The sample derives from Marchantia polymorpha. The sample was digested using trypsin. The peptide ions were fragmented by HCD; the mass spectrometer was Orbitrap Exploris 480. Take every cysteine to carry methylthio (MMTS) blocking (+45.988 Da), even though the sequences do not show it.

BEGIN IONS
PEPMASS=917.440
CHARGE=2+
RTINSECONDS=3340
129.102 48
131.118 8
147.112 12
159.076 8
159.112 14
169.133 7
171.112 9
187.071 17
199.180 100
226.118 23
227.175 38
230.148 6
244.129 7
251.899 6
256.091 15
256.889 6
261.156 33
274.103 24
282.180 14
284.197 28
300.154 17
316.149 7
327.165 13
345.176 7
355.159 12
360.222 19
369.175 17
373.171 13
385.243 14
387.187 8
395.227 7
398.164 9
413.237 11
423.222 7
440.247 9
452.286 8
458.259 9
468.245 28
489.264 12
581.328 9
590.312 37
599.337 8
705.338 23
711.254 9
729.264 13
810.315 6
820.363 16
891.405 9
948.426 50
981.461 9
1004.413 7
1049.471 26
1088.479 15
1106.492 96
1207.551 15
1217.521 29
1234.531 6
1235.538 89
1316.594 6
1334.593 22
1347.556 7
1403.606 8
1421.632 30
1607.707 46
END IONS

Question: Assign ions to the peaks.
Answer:
147.112 → y1
261.156 → y2
360.222 → y3
489.264 → y4
590.312 → y5
705.338 → y6
820.363 → y7
891.405 → y8
948.426 → y9
1049.471 → y10
1106.492 → y11
1235.538 → y12
1334.593 → y13
1421.632 → y14
1607.707 → y16
227.175 → b2
284.197 → b3
413.237 → b4
599.337 → b6
129.102 → y1-H2O
244.129 → y2-NH3
1088.479 → y11-H2O
1217.521 → y12-H2O
1316.594 → y13-H2O
395.227 → b4-H2O
581.328 → b6-H2O
199.180 → a2
385.243 → a4
159.076 → internal GT
171.112 → internal IG
187.071 → internal GE
256.091 → internal GES-H2O
274.103 → internal GES
300.154 → internal IGE
316.149 → internal ESV
373.171 → internal GESV
387.187 → internal IGES

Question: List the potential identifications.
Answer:
- IIGESVEGTGADDTEVNK, 99%

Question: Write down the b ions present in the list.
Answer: b2, b3, b4 and b6.

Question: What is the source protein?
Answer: J domain-containing protein (AXG93_3857s1190, A0A176W4H9), residues 556 to 573; number of other genes with the same peptide: 1.

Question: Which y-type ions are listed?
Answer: y1, y2, y3, y4, y5, y6, y7, y8, y9, y10, y11, y12, y13, y14 and y16.

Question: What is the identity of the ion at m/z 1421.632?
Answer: m/z 1421.632 = y14; the last 14 residues (SVEGTGADDTEVNK), charge 1+.